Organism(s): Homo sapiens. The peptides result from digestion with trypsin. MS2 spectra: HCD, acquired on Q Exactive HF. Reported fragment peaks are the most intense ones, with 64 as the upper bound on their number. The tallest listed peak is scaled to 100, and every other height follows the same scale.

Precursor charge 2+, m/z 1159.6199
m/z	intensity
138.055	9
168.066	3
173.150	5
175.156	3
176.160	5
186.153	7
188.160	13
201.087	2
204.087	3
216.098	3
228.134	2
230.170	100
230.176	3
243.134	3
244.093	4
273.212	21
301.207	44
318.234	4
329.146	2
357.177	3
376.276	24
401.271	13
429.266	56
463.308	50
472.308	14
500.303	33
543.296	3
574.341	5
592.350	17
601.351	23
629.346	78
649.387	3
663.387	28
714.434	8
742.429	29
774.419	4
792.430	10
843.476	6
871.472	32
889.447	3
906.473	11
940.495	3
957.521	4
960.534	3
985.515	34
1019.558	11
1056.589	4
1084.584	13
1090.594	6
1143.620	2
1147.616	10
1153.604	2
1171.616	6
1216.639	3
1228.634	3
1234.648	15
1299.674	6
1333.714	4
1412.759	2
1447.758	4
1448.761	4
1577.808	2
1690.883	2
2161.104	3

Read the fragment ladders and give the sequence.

The precursor ion at m/z 1159.6199 carries charge 2+, so its neutral mass is 2317.225 Da.

Stepping through the y ions from the C-terminus, beginning from water plus a proton (19.018):
y1 376.276: +357.258 = K(+229.16)
y2 463.308: +87.032 = S
y3 592.350: +129.042 = E
y4 663.387: +71.037 = A
y5 792.430: +129.043 = E
y6 906.473: +114.043 = N
y7 1019.558: +113.085 = L/I
y8 1090.594: +71.036 = A
y9 1147.616: +57.022 = G
y10 1234.648: +87.032 = S
y11 1333.714: +99.066 = V
y12 1447.758: +114.044 = N
The gap from the last y ion to the whole peptide (MH+) is 870.47, which corresponds to a gap of unknown composition

The b series goes from the N-terminus, and its starting value is a proton (1.007):
b1 301.207: +300.200 = A with the terminal +229.16
b2 429.266: +128.059 = Q
b3 500.303: +71.037 = A
b4 629.346: +129.043 = E
b5 742.429: +113.083 = L/I
b6 871.472: +129.043 = E
b7 985.515: +114.043 = N
b8 1084.584: +99.069 = V
b9 1171.616: +87.032 = S
b10 1228.634: +57.018 = G
b11 1299.674: +71.040 = A
b12 1412.759: +113.085 = L/I

With a calculated mass of 2317.217 Da, (+229.16)-AQAELENVSGALNEAESK(+229.16) is the matched peptide. The ladders do not distinguish L from I.

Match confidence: 99%
Ions assigned: 201.087 int AE, 216.098 int SGA, 228.134 int LN, 230.170 cleaved tag, 243.134 int EL, 244.093 int EN, 273.212 a1, 301.207 b1, 329.146 int QAE, 357.177 int LEN, 376.276 y1, 401.271 a2, 429.266 b2, 463.308 y2, 472.308 a3, 500.303 b3, 574.341 y3-H2O, 592.350 y3, 601.351 a4, 629.346 b4, 663.387 y4, 714.434 a5, 742.429 b5, 774.419 y5-H2O, 792.430 y5, 843.476 a6, 871.472 b6, 889.447 y6-NH3, 906.473 y6, 957.521 a7, 985.515 b7, 1019.558 y7, 1056.589 a8, 1084.584 b8, 1090.594 y8, 1143.620 a9, 1147.616 y9, 1153.604 b9-H2O, 1171.616 b9, 1216.639 y10-H2O, 1228.634 b10, 1234.648 y10, 1299.674 b11, 1333.714 y11, 1412.759 b12, 1447.758 y12, 1448.761 y12 iso1